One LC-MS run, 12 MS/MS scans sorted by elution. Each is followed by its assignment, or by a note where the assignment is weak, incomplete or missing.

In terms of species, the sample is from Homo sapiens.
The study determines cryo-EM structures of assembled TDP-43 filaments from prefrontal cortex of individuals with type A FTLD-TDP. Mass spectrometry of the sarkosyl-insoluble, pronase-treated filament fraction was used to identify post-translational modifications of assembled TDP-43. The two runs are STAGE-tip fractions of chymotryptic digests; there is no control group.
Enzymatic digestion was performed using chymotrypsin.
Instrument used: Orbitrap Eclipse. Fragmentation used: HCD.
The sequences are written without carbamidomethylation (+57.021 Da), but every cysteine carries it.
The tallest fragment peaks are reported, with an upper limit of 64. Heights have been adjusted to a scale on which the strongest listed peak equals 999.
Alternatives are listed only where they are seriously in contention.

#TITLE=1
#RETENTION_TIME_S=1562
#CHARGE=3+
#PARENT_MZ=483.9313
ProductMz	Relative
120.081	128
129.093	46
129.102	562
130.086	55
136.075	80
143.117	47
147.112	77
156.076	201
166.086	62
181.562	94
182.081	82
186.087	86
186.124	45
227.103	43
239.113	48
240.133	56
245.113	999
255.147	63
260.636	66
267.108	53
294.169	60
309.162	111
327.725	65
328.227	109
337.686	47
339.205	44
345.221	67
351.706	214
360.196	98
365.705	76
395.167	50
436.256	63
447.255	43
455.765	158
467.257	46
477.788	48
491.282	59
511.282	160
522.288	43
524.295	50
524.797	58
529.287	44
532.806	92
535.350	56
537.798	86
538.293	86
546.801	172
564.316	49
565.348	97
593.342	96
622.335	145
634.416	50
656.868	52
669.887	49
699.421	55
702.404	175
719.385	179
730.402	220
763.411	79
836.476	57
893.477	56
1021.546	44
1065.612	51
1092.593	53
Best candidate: RHKLVSDGQALPE
Posterior probability: 0.99
Theoretical neutral mass: 1448.7736 Da
Interpreted peaks: 227.103 -> y2-18, 245.113 -> y2, 294.169 -> b2, 447.255 -> b8(2+), 511.282 -> b9(2+), 535.350 -> b4, 537.798 -> b10-18(2+), 538.293 -> b10-17(2+), 546.801 -> b10(2+), 634.416 -> b5, 836.476 -> b7, 1021.546 -> b9, 1092.593 -> b10

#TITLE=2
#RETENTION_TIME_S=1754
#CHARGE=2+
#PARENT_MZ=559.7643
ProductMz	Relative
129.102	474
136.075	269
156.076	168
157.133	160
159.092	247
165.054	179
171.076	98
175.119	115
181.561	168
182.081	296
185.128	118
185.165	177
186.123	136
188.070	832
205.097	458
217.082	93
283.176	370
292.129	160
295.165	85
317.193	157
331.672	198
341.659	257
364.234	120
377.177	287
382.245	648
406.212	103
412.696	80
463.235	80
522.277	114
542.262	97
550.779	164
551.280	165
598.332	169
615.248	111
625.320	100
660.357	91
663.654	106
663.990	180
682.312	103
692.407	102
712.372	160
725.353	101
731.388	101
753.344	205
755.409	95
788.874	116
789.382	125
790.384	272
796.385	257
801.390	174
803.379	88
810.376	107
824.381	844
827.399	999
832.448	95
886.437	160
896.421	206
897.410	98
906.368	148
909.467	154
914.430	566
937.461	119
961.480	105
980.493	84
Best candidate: VIRNDNDSW
Posterior probability: 0.99
Theoretical neutral mass: 1117.5152 Da
Interpreted peaks: 159.092 -> immonium W, 185.165 -> a2, 205.097 -> y1, 292.129 -> y2, 598.332 -> b5, 712.372 -> b6, 810.376 -> b7-17, 827.399 -> b7, 886.437 -> a8, 896.421 -> b8-18, 897.410 -> b8-17, 906.368 -> y7, 914.430 -> b8

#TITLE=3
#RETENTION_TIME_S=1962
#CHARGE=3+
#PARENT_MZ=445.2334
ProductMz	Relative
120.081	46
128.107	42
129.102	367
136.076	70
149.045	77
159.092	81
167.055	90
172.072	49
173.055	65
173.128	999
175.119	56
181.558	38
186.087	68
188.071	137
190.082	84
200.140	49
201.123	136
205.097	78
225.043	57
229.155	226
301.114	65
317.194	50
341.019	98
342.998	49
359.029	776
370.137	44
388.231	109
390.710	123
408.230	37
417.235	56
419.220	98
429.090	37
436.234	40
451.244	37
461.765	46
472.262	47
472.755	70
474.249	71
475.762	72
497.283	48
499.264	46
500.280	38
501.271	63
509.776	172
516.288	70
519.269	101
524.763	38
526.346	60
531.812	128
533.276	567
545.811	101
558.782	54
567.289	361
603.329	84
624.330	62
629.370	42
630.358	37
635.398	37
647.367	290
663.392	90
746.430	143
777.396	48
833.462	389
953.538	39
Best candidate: SLDGQSVKRSAW
Posterior probability: 0.99
Theoretical neutral mass: 1332.6786 Da
Interpreted peaks: 159.092 -> immonium W, 173.128 -> a2, 201.123 -> b2, 205.097 -> y1, 301.114 -> int(DGQ), 408.230 -> y7-18(2+), 417.235 -> y7(2+), 472.262 -> y8-18(2+), 472.755 -> y8-17(2+), 509.776 -> y9(2+), 519.269 -> y4, 567.289 -> y10(2+), 647.367 -> y5, 746.430 -> y6, 833.462 -> y7

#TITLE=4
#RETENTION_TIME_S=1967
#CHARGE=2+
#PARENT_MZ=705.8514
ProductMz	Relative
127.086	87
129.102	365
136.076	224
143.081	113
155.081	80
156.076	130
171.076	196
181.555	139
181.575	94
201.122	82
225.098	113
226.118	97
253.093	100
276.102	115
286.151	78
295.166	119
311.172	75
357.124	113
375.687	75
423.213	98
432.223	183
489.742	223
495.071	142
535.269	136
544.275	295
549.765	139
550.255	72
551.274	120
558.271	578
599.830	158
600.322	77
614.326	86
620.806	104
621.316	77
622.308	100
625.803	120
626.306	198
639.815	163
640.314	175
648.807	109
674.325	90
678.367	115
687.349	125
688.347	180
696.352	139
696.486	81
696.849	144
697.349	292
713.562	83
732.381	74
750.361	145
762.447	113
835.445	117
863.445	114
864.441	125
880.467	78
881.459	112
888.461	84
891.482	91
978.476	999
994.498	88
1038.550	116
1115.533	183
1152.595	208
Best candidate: ERHQAQIDHYL isolated at M+1
Posterior probability: 0.98
Theoretical neutral mass: 1408.6848 Da
Interpreted peaks: 136.076 -> immonium Y, 286.151 -> b2, 295.166 -> y2, 375.687 -> b6(2+), 423.213 -> b3, 432.223 -> y3, 489.742 -> b8(2+), 549.765 -> b9-17(2+), 551.274 -> b4, 558.271 -> b9(2+), 622.308 -> b5, 696.352 -> precursor-18(2+), 696.849 -> precursor-18(2+) M+1, 750.361 -> b6, 863.445 -> b7, 864.441 -> b7 M+1, 978.476 -> b8, 1115.533 -> b9

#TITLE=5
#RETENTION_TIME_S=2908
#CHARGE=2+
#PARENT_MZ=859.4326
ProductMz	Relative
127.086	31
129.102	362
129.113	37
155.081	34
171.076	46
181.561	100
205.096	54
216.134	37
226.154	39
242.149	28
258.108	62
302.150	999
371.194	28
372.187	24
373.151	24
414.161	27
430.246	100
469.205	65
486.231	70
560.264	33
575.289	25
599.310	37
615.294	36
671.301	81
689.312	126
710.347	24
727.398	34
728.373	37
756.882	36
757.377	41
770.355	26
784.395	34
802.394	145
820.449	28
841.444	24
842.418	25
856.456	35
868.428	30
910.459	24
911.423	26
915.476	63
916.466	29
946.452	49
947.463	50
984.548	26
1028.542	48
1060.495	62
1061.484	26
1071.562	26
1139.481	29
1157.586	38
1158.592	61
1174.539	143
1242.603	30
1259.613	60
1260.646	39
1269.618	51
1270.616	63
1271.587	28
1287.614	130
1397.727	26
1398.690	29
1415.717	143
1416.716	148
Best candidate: AGESSKELGSGGNIKPW isolated at M+1
Posterior probability: 0.99
Theoretical neutral mass: 1715.8479 Da
Interpreted peaks: 205.096 -> y1, 216.134 -> int(SK), 226.154 -> int(KP), 258.108 -> b3, 302.150 -> y2, 414.161 -> b5-18, 430.246 -> y3, 560.264 -> b6, 671.301 -> b7-18, 689.312 -> b7, 756.882 -> b16(2+), 757.377 -> b16(2+) M+1, 784.395 -> b8-18, 802.394 -> b8, 915.476 -> y9, 946.452 -> b10, 947.463 -> b10 M+1, 1028.542 -> y10, 1060.495 -> b12, 1157.586 -> y11, 1158.592 -> y11 M+1, 1174.539 -> b13, 1269.618 -> b14-18, 1270.616 -> b14-17, 1287.614 -> b14, 1397.727 -> b15-18, 1398.690 -> b15-17, 1415.717 -> b15, 1416.716 -> b15 M+1

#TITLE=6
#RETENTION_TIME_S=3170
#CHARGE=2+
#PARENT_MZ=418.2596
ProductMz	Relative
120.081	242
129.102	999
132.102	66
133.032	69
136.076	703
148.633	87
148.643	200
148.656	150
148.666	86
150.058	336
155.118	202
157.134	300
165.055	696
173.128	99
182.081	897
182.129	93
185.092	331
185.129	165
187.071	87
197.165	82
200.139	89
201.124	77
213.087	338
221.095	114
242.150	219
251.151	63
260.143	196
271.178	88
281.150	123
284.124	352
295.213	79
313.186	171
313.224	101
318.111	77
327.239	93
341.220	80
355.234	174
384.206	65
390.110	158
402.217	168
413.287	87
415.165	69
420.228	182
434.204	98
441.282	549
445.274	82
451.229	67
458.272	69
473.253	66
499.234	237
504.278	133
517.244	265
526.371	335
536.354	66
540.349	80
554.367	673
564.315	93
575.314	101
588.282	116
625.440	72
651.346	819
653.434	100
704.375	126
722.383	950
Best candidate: KALGAIVY isolated at M+1
Posterior probability: 0.95
Theoretical neutral mass: 833.5011 Da
Interpreted peaks: 136.076 -> immonium Y, 182.081 -> y1, 182.129 -> b2-18, 200.139 -> b2, 242.150 -> int(ALG), 281.150 -> y2, 295.213 -> b3-18, 313.186 -> int(ALGA), 313.224 -> b3, 341.220 -> int(GAIV), 355.234 -> int(LGAI), 413.287 -> a5, 441.282 -> b5, 526.371 -> a6, 536.354 -> b6-18, 554.367 -> b6, 625.440 -> a7, 653.434 -> b7

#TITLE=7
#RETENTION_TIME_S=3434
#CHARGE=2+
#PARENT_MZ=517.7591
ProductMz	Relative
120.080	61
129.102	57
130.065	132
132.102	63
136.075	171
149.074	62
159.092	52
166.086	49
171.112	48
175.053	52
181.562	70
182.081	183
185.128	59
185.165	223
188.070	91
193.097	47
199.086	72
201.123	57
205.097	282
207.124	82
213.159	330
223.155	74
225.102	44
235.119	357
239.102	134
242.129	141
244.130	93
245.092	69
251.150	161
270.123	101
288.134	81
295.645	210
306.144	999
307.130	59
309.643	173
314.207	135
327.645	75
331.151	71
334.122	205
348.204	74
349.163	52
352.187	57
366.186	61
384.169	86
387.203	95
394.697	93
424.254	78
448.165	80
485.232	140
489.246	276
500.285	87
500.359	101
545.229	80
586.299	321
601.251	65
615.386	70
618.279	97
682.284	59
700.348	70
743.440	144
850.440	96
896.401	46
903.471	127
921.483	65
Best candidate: MCQDLRVL
Posterior probability: 0.90
Theoretical neutral mass: 1033.5049 Da
Interpreted peaks: 132.102 -> y1, 213.159 -> y2-18, 500.359 -> y4, 615.386 -> y5, 743.440 -> y6, 903.471 -> y7

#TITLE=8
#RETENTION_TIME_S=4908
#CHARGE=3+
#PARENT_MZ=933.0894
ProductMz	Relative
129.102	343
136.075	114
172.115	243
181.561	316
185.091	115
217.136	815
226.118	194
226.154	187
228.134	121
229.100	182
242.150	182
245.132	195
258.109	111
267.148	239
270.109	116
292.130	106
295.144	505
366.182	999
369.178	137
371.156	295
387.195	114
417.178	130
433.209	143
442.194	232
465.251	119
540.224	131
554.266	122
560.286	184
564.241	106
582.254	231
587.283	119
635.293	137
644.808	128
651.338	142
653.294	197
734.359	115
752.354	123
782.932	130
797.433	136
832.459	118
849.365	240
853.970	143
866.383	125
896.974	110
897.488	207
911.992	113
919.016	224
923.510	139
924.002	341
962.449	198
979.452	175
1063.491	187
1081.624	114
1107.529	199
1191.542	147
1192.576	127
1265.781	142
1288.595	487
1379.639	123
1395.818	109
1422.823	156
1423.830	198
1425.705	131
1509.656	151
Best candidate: MLGDGIQEEKDYEPQTICEHLQY isolated at M+1
Posterior probability: 0.90
Theoretical neutral mass: 2795.2418 Da
Interpreted peaks: 136.075 -> immonium Y, 217.136 -> a2, 245.132 -> b2, 292.130 -> y2-18, 417.178 -> b4, 540.224 -> int(ICEH), 560.286 -> y4, 587.283 -> b6, 644.808 -> y10(2+), 849.365 -> y6, 962.449 -> y7, 1063.491 -> y8, 1191.542 -> y9, 1288.595 -> y10, 1379.639 -> b12

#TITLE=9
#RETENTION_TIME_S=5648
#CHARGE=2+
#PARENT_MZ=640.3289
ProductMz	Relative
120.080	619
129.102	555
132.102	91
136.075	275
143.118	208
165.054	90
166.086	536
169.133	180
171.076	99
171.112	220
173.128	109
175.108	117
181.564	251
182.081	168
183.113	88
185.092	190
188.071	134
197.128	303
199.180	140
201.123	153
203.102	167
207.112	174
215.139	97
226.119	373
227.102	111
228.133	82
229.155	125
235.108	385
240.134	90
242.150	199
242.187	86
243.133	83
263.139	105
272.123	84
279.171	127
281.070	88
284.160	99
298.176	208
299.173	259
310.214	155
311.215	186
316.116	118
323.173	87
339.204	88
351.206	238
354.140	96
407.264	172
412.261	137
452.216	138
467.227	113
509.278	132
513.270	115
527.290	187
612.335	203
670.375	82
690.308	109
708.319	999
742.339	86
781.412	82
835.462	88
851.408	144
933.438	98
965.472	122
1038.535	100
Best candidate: GLAN[Deamidated]GVVSAGSSIF
Posterior probability: 0.80
Interpreted peaks: 120.080 -> immonium F, 143.118 -> a2, 166.086 -> y1, 171.112 -> b2, 242.150 -> b3, 279.171 -> y2, 513.270 -> b6, 612.335 -> b7

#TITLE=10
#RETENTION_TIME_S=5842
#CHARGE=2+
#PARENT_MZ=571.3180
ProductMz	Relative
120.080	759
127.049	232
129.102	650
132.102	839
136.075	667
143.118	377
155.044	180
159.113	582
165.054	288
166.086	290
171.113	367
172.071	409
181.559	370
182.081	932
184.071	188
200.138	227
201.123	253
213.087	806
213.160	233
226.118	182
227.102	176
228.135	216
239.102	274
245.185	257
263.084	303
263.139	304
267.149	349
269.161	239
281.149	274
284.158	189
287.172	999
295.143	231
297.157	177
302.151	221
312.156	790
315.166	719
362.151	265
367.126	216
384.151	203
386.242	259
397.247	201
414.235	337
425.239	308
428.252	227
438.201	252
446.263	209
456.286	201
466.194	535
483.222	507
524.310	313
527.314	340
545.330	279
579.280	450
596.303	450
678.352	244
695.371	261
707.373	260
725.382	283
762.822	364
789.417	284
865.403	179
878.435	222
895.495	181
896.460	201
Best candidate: GNPDVLVGSGIL isolated at M+1
Posterior probability: 0.99
Theoretical neutral mass: 1139.6186 Da
Interpreted peaks: 132.102 -> y1, 155.044 -> b2-17, 172.071 -> b2, 245.185 -> y2, 312.156 -> int(PDV), 315.166 -> int(GSGI), 367.126 -> b4-17, 384.151 -> b4, 425.239 -> int(PDVL), 428.252 -> y5-18, 446.263 -> y5, 466.194 -> b5-17, 483.222 -> b5, 524.310 -> int(PDVLV), 527.314 -> y6-18, 545.330 -> y6, 579.280 -> b6-17, 596.303 -> b6, 678.352 -> b7-17, 695.371 -> b7, 878.435 -> b10-18

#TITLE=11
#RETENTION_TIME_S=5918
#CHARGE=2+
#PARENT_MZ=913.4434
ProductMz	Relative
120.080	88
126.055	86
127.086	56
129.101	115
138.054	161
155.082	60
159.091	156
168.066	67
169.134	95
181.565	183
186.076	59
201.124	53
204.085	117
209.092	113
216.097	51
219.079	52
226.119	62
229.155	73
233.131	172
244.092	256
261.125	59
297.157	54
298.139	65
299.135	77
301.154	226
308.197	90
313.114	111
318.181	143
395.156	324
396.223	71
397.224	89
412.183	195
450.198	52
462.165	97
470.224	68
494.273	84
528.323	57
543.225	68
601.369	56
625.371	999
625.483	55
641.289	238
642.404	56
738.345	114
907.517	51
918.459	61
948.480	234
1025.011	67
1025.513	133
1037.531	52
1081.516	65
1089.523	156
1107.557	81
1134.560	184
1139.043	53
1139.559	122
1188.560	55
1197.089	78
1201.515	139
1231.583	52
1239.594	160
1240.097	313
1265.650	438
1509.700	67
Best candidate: GADMSVPDEKGNPPLWL
Posterior probability: 0.90
Theoretical neutral mass: 1824.8716 Da
Interpreted peaks: 159.091 -> immonium W, 216.097 -> a3, 244.092 -> b3, 308.197 -> int(PPL), 318.181 -> y2, 397.224 -> int(PLW), 462.165 -> b5, 470.224 -> int(PDEK), 494.273 -> int(PPLW), 528.323 -> y4, 543.225 -> b6-18, 625.371 -> y5, 641.289 -> int(PDEKGN), 1201.515 -> b12, 1265.650 -> y11

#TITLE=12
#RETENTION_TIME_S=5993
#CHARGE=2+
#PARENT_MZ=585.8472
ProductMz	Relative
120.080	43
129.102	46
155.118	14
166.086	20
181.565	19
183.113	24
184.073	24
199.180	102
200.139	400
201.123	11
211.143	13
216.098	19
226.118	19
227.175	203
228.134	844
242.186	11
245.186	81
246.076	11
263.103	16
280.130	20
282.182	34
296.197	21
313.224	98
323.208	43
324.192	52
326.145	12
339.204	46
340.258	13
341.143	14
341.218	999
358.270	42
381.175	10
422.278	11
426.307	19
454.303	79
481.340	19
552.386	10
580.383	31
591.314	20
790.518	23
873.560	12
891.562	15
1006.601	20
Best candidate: KLPQLPITNF
Posterior probability: 0.90
Theoretical neutral mass: 1169.6808 Da
Interpreted peaks: 120.080 -> immonium F, 166.086 -> y1, 242.186 -> b2, 263.103 -> y2-17, 280.130 -> y2, 282.182 -> b5-17(2+), 381.175 -> y3, 552.386 -> a5, 580.383 -> b5, 591.314 -> y5, 790.518 -> b7, 873.560 -> b8-18, 891.562 -> b8